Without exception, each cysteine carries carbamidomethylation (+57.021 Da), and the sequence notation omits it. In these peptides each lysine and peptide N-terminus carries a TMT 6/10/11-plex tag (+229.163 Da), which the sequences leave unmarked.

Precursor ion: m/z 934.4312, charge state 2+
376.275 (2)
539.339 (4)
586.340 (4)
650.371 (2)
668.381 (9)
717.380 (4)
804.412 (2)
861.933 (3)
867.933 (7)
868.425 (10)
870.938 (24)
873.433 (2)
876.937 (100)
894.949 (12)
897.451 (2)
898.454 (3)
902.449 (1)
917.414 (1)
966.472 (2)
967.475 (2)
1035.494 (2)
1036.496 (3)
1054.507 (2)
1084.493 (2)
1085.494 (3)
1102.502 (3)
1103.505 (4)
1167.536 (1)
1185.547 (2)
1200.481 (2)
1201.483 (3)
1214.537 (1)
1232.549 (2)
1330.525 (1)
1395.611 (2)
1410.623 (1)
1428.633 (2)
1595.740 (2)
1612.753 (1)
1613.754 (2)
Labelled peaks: 376.28: y1 +K, 539.34: y2 +Y, 668.38: y3 +E, 897.45: y5 +ND, 586.34: b3 +LNE, 717.38: b4 +M, 804.41: b5 +S, 1200.48: b8 +S(ph)ND, 650.37: y3-H2O, 966.47: y6-H3PO4, 873.43: b6-H3PO4, 1102.50: b8-H3PO4, 898.45: y5+i, 967.48: y6-H3PO4+i
ID: LNEMSS(ph)NDEYK
Chance of being right: 0.98
Molecular formula: C70[13C]8H125N16[15N]2O30PS
Precursor mass error: +0.1 ppm
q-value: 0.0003
Protein match: SWIB/MDM2 domain-containing protein (PF3D7_0611400, C6KSV9)
Location: 401-411

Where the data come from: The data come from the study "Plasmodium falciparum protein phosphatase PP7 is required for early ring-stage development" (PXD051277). The sample was taken from Plasmodium falciparum 3D7. Sample details: strain: 3D7 DiCre PP7-HA:loxP; material: schizonts (saponin-lysed parasite pellet); medium: RPMI 1640 with Albumax II in human erythrocytes; extract: SMOAC phosphopeptide enrichment, basic reversed-phase fractionation; tmt channels: vehicle (DMSO) vs rapamycin-induced PP7 disruption, 5 each; fraction: fraction 4. The digestion used trypsin. Data were collected with CID fragmentation on Orbitrap Eclipse.